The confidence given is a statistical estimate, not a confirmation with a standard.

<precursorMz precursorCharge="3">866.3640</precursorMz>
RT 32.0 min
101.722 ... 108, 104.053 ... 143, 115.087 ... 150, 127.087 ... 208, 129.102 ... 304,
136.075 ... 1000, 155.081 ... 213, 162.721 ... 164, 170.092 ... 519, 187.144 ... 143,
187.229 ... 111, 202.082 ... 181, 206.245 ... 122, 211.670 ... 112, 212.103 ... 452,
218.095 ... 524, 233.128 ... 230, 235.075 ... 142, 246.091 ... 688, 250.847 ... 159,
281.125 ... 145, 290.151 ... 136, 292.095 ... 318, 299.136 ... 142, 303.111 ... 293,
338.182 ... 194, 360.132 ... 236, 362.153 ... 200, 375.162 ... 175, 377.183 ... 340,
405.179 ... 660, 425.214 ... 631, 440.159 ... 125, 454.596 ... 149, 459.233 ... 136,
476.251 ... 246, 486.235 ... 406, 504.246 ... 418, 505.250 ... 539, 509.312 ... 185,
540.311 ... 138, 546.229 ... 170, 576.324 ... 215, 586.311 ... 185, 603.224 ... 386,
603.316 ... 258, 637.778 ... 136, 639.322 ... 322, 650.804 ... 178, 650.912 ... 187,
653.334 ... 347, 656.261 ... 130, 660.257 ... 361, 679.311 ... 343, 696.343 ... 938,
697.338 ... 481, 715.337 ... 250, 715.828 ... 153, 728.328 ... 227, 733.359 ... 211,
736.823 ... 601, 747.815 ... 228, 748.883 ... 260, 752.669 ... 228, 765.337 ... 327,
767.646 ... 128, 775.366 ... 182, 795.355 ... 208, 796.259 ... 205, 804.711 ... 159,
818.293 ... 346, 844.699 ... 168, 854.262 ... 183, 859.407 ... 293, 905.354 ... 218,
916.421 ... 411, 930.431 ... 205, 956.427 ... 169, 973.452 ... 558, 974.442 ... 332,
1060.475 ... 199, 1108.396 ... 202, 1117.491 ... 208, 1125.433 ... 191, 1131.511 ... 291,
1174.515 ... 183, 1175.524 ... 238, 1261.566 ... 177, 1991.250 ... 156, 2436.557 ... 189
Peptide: NMGGPYGGGNYGPGGSGGSGGYGGR(+0.98)SRY (prob. 90%)
PTMs: citrullination on R25
Elemental formula: C108H153N35O39S
Share of listed intensity explained: 49%
Backbone bonds with an ion: 17 of 27
From protein: Heterogeneous nuclear ribonucleoproteins A2/B1 (HNRNPA2B1, P22626)
Location: 326-353
Organism: Homo sapiens
Precursor neutral mass: 2596.070 Da
Stretches of unproven order: N1-M2, P5-N10, P13-G15, G24-R25, R27-Y28
Annotation:
338.182	y2
425.214	y3
639.322	y5
696.343	y6
859.407	y7
916.421	y8
973.452	y9
1060.475	y10
1117.491	y11
1174.515	y12
1261.566	y13
736.823	y16++
765.337	y17++
246.091	b2
303.111	b3
360.132	b4
905.354	b10
1125.433	b12
679.311	y6-NH3
956.427	y9-NH3
728.328	y16-NH3++
440.159	b5-NH3
603.224	b6-NH3
660.257	b7-NH3
1108.396	b12-NH3
218.095	a2
127.087	GP-CO internal
155.081	GP internal
202.082	GGS internal
212.103	GGP internal
299.136	PGGS internal
375.162	GGPY internal
546.229	PYGGGN internal
104.053	Imm-M
136.075	Imm-Y
1175.524	y12 M+1

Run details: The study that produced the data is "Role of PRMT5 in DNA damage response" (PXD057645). The sample was sourced from Homo sapiens. Digestion: trypsin. Spectra were acquired by HCD fragmentation; the instrument was Orbitrap Exploris 240.